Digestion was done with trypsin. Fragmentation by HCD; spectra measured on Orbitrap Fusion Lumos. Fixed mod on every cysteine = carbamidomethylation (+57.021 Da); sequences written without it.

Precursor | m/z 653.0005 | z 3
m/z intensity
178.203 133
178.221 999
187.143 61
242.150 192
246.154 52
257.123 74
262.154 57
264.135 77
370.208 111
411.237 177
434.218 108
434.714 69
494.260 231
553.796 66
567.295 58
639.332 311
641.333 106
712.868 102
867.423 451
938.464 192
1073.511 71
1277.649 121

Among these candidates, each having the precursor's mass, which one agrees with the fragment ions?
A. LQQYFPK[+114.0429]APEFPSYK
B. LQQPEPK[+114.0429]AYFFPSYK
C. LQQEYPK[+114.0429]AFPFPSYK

LQQYFPK[+114.0429]APEFPSYK, candidate A.

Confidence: 0.99
Assigned peaks: {"y7": 867.42, "y10++": 639.33, "y4": 494.26, "y8": 938.46, "b2": 242.15, "int(PK[+114.0429]A)": 411.24, "y10": 1277.65, "b3": 370.21, "y7++": 434.22, "y5": 641.33, "y11++": 712.87, "int(QQ)": 257.12}